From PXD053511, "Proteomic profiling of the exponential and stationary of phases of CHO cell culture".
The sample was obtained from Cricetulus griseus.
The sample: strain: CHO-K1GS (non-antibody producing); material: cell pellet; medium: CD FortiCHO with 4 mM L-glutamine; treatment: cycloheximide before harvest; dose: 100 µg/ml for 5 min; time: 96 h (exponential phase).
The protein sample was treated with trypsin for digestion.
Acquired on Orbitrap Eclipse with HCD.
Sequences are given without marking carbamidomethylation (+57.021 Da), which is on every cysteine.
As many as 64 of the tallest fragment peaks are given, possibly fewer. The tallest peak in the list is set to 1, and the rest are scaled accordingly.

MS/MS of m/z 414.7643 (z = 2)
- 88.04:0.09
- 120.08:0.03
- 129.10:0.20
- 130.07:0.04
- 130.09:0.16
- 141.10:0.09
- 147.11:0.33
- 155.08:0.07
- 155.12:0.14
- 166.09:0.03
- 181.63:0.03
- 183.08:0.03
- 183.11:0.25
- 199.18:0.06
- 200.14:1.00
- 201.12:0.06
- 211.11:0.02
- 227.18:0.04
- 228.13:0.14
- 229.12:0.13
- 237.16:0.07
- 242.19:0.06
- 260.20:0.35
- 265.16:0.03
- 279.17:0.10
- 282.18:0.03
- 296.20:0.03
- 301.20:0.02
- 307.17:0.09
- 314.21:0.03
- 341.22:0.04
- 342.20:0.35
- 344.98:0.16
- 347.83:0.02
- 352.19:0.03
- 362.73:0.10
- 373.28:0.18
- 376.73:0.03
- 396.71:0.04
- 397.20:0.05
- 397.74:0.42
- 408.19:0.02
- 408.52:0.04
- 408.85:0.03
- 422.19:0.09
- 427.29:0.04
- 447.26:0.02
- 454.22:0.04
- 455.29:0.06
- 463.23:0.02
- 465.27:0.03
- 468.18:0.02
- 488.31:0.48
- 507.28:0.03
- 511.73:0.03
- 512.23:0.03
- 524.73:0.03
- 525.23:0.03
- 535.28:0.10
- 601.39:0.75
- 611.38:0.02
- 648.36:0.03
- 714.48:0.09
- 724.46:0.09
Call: NLLDILK
Probability correct: 50%
Competing matches: NILDLLK (prob. 50%)
These differ only by I and L, which have the same mass.
Interpreted peaks for the first candidate: 200.14 a2+, 601.39 y5+, 488.31 y4+, 260.20 y2+, 342.20 internal-LLD, 147.11 y1+, 129.10 y1-H2O+, 373.28 y3+, 130.09 y1-NH3+, 228.13 b2+, 229.12 internal-LD, 714.48 y6+, 88.04 imm(D), 201.12 internal-LD-CO, 199.18 internal-LL-CO, 455.29 internal-LLDI, 242.19 y2-H2O+, 341.22 b3+, 227.18 internal-LL, 301.20 y5++, 211.11 b2-NH3+